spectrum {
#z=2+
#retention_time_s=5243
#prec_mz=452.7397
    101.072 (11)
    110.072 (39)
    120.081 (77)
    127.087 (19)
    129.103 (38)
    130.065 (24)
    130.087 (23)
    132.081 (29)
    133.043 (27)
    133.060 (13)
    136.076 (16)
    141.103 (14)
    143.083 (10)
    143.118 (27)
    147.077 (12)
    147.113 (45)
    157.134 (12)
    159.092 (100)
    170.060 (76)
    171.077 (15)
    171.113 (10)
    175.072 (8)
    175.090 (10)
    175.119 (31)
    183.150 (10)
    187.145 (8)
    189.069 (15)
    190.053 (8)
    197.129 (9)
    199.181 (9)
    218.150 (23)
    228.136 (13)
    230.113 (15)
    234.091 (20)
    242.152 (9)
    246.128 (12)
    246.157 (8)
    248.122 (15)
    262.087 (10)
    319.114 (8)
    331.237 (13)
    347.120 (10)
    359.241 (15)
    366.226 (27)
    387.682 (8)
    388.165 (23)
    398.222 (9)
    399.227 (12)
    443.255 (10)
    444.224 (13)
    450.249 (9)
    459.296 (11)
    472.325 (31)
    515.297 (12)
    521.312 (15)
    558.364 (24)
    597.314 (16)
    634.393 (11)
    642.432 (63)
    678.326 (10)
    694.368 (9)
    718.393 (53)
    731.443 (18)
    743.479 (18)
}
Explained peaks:
101.072 → imm Q
129.103 → y1-H2O
130.087 → y1-NH3
133.043 → imm C(cam)
147.113 → y1
159.092 → imm W
218.150 → y2
331.237 → y3
347.120 → b2
388.165 → C[Carbamidomethyl]VQ internal
444.224 → precursor-NH3++
459.296 → y4
558.364 → y5
718.393 → y6
Ranked matches:
#1 WC[Carbamidomethyl]VQIAK | 99%
Elemental formula: C41H65N11O10S; Theoretical neutral mass: 903.4637 Da; Measured neutral mass: 903.465 Da; Cleavage: one end was not made by the enzyme

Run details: Experimental condition: organism: Gallus gallus; fraction: high-pH fraction 7. The protease here was trypsin. Spectra from Q Exactive, fragmentation method HCD.